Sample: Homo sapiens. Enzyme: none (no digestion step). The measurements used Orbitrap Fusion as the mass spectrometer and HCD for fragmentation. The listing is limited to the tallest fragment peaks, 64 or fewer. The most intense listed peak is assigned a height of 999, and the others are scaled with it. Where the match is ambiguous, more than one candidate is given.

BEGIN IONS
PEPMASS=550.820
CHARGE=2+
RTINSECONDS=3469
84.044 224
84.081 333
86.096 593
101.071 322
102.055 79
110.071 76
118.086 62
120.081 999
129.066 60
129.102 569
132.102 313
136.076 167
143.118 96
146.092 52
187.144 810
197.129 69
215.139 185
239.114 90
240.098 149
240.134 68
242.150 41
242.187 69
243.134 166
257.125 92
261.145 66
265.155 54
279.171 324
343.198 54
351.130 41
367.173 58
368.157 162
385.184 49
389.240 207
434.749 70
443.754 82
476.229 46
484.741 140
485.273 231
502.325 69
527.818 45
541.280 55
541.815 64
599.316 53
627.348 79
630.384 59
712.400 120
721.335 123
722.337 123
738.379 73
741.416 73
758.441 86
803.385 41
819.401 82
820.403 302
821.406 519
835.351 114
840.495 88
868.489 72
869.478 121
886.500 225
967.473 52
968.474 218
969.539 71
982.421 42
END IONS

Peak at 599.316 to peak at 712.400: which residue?
Difference 113.084, in line with leucine or isoleucine (L/I) (residue mass 113.084).

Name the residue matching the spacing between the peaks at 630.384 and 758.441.
The spacing comes out at 128.057. That corresponds to glutamine (Q), residue mass 128.059.

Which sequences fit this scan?
TLQQQLKEL (prob. 99%)

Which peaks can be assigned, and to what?
132.10 -> y1+; 261.15 -> y2+; 389.24 -> y3+; 502.33 -> y4+; 630.38 -> y5+; 758.44 -> y6+; 886.50 -> y7+; 443.75 -> y7++; 215.14 -> b2+; 343.20 -> b3+; 599.32 -> b5+; 712.40 -> b6+; 840.50 -> b7+; 969.54 -> b8+; 485.27 -> b8++; 243.13 -> y2-H2O+; 741.42 -> y6-NH3+; 868.49 -> y7-H2O+; 869.48 -> y7-NH3+; 434.75 -> y7-H2O++; 197.13 -> b2-H2O+; 187.14 -> a2+; 541.82 -> prec-H2O++; 385.18 -> int QQQ; 84.04 -> immonium E-H2O; 84.08 -> immonium K-NH3; 86.10 -> immonium L/I; 101.07 -> immonium Q; 102.06 -> immonium E

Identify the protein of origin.
DNA topoisomerase 1 (TOP1, P11387), residues 597 to 605.

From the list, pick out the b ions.
b2, b3, b5, b6, b7 and b8.

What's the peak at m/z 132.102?
The peak at m/z 132.102 is the ion y1+, which here means the last residue (L), charge 1+.